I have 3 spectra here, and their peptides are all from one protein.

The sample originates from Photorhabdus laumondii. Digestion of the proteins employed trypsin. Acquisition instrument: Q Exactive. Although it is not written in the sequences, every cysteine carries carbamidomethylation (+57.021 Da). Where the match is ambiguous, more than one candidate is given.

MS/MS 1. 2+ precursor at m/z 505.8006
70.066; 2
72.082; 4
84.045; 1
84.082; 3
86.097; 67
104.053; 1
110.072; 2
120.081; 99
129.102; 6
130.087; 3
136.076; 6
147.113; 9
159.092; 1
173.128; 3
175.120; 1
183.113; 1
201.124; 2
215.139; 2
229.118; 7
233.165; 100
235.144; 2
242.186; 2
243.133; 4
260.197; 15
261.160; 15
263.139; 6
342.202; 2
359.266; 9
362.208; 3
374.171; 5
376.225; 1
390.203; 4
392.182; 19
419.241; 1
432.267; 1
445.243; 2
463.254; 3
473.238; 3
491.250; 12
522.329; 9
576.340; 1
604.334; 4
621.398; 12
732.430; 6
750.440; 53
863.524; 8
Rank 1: FIEVYVLK - near certain, 99%
Identified fragments: 72.082 -> imm(V) | 84.045 -> imm(E-H2O) | 84.082 -> imm(K-NH3) | 86.097 -> imm(L/I) | 120.081 -> imm(F) | 129.102 -> y1-H2O | 130.087 -> y1-NH3 | 136.076 -> imm(Y) | 147.113 -> y1 | 201.124 -> internal EV-CO | 215.139 -> internal IE-CO | 229.118 -> internal EV | 233.165 -> a2 | 235.144 -> internal VY-CO | 242.186 -> y2-H2O | 243.133 -> internal IE | 260.197 -> y2 | 261.160 -> b2 | 263.139 -> internal VY | 342.202 -> internal IEV | 359.266 -> y3 | 362.208 -> a3 | 374.171 -> internal EVY-H2O | 376.225 -> internal YVL | 390.203 -> b3 | 392.182 -> internal EVY | 432.267 -> y7 2+ | 491.250 -> internal EVYV | 522.329 -> y4 | 621.398 -> y5 | 732.430 -> y6-H2O | 750.440 -> y6 | 863.524 -> y7

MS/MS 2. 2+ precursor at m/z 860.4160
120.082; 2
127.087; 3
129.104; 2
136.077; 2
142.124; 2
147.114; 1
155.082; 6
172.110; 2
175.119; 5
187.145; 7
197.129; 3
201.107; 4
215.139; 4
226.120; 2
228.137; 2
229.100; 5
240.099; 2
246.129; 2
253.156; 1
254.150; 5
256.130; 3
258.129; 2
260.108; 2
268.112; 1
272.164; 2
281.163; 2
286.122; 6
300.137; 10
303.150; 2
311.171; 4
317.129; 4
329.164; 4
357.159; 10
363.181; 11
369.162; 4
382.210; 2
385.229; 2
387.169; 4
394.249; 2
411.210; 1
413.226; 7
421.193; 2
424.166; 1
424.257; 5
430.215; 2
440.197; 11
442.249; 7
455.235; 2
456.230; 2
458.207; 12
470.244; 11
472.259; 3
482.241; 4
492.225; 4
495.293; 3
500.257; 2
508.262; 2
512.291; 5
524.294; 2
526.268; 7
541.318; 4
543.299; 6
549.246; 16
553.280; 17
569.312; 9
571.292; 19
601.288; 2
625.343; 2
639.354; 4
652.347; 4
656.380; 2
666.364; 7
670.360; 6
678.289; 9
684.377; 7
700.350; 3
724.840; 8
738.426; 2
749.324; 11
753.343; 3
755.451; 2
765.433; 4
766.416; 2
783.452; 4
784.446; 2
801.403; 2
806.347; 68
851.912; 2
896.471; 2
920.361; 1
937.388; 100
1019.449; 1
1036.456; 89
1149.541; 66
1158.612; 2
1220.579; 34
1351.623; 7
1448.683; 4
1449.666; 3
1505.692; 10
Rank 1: LTGPMALVMGAEGEGMR - near certain, 99%
Identified fragments: 127.087 -> internal GP-CO | 155.082 -> internal GP | 175.119 -> y1 | 187.145 -> a2 | 197.129 -> b2-H2O | 201.107 -> internal PM-CO | 215.139 -> b2 | 229.100 -> internal PM | 254.150 -> b3-H2O | 256.130 -> internal TGP | 260.108 -> internal MGA | 272.164 -> b3 | 286.122 -> internal GPM | 300.137 -> internal PMA | 357.159 -> internal GPMA | 363.181 -> y3 | 387.169 -> internal TGPM | 413.226 -> internal PMAL | 472.259 -> a5 | 482.241 -> b5-H2O | 492.225 -> y4 | 500.257 -> b5 | 512.291 -> internal PMALV | 543.299 -> a6 | 549.246 -> y5 | 553.280 -> b6-H2O | 571.292 -> b6 | 656.380 -> a7 | 666.364 -> b7-H2O | 678.289 -> y6 | 684.377 -> b7 | 724.840 -> y14 2+ | 749.324 -> y7 | 755.451 -> a8 | 765.433 -> b8-H2O | 783.452 -> b8 | 784.446 -> b8 isotope | 806.347 -> y8 | 896.471 -> b9-H2O | 920.361 -> y9-NH3 | 937.388 -> y9 | 1036.456 -> y10 | 1149.541 -> y11 | 1220.579 -> y12 | 1351.623 -> y13 | 1448.683 -> y14 | 1449.666 -> y14 isotope | 1505.692 -> y15

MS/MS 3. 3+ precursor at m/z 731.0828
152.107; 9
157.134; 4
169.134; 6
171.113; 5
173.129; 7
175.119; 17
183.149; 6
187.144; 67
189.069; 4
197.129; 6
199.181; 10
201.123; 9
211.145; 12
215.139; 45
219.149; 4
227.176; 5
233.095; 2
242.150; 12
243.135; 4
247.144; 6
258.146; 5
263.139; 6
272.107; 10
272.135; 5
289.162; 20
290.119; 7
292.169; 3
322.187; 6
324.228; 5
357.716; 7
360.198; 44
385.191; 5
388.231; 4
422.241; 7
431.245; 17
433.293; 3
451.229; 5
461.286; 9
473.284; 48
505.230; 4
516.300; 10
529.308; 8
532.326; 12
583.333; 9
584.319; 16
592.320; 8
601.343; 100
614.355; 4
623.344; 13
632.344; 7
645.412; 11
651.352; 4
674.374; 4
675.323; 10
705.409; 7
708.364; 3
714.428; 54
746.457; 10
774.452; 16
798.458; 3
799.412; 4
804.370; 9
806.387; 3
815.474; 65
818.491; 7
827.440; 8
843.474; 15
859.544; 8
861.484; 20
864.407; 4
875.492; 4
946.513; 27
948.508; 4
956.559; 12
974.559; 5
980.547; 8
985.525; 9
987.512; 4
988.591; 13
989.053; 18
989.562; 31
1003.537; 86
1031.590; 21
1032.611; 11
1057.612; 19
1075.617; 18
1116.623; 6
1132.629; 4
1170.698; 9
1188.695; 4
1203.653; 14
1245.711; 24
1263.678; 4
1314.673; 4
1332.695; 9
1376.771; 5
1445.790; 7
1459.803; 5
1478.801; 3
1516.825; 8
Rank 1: LTPLIHALESIGMTIQLANR - near certain, 99%
Identified fragments: 171.113 -> internal IG | 173.129 -> internal SI-CO | 175.119 -> y1 | 183.149 -> internal PL-CO | 187.144 -> a2 | 189.069 -> internal GM | 197.129 -> b2-H2O | 199.181 -> internal LI-CO | 201.123 -> internal SI | 211.145 -> internal PL | 215.139 -> b2 | 227.176 -> internal LI | 233.095 -> internal MT | 242.150 -> internal IQ | 243.135 -> internal LE | 258.146 -> internal SIG | 272.107 -> internal GMT-H2O | 272.135 -> y2-NH3 | 289.162 -> y2 | 290.119 -> internal GMT | 322.187 -> internal IHA | 324.228 -> internal PLI | 357.716 -> y6 2+ | 360.198 -> y3 | 451.229 -> internal HALE | 461.286 -> internal PLIH | 473.284 -> y4 | 529.308 -> b10-H2O 2+ | 532.326 -> internal PLIHA | 584.319 -> y5-NH3 | 601.343 -> y5 | 614.355 -> b12-H2O 2+ | 645.412 -> internal PLIHAL | 714.428 -> y6 | 746.457 -> b7 | 815.474 -> y7 | 827.440 -> y15 2+ | 859.544 -> b8 | 946.513 -> y8 | 980.547 -> y18-NH3 2+ | 985.525 -> y9-H2O | 988.591 -> b9 | 989.053 -> y18 2+ | 989.562 -> y18 2+ isotope | 1003.537 -> y9 | 1057.612 -> b10-H2O | 1075.617 -> b10 | 1116.623 -> y10 | 1170.698 -> b11-H2O | 1188.695 -> b11 | 1203.653 -> y11 | 1245.711 -> b12 | 1314.673 -> y12-H2O | 1332.695 -> y12 | 1376.771 -> b13 | 1445.790 -> y13 | 1459.803 -> b14-H2O | 1516.825 -> y14

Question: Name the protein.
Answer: 23S rRNA (guanosine-2'-O-)-methyltransferase RlmB (rlmB, Q7MYU6).

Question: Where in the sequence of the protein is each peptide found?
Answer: FIEVYVLK (22-29), LTPLIHALESIGMTIQLANR (36-55), LTGPMALVMGAEGEGMR (187-203).

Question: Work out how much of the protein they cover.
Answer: The peptides cover 45 of the 244 residues, i.e. 18%.